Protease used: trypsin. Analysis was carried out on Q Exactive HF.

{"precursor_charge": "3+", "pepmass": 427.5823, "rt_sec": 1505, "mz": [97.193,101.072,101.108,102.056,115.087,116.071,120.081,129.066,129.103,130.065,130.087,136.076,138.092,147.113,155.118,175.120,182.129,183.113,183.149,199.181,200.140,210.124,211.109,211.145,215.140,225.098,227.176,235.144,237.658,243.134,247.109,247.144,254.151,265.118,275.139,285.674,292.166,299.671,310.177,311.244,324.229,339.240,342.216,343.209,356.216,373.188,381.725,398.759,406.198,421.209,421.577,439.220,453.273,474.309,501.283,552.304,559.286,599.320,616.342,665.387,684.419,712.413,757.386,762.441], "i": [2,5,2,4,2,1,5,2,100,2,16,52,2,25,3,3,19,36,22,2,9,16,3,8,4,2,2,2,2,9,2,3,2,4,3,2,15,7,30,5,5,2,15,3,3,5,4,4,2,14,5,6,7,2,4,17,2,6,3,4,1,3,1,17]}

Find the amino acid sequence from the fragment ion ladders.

Neutral precursor mass: 1279.725 Da, from m/z 427.5823 at charge 3+.

With water plus a proton (19.018) as the starting point, the y ladder from the C-terminus reads:
y1 147.113: +128.095 = K
y2 310.177: +163.064 = Y
y3 439.220: +129.043 = E
y4 552.304: +113.084 = L/I
y5 665.387: +113.083 = L/I
y6 762.441: +97.054 = P
Gap from the last y ion to MH+: 518.29 = a gap that this step does not resolve

Result: [518.29]PLLEYK, incomplete where a mass is shown. Each L may be isoleucine.

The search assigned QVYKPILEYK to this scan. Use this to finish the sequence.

The gap of 518.29 is QVYK, calculated 518.285.
Total: 1279.718 Da calculated, 1279.725 Da from the precursor.

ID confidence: confident, 99%
Peak labels: 147.113 y1, 310.177 y2, 439.220 y3, 552.304 y4, 665.387 y5, 762.441 y6, 381.725 y6(2+), 616.342 b5, 129.103 y1-H2O, 130.087 y1-NH3, 292.166 y2-H2O, 421.209 y3-H2O, 210.124 b2-H2O, 211.109 b2-NH3, 373.188 b3-H2O, 501.283 b4-H2O, 599.320 b5-NH3, 299.671 b5-H2O(2+), 356.216 b6-H2O(2+), 101.072 a1, 200.140 a2, 421.577 precursor-H2O(3+), 183.149 int(PI-CO), 199.181 int(IL-CO), 211.145 int(PI), 215.140 int(LE-CO), 227.176 int(IL), 243.134 int(LE), 324.229 int(PIL), 339.240 int(KPI), 406.198 int(LEY), 453.273 int(PILE), 101.108 imm(K), 102.056 imm(E), 136.076 imm(Y)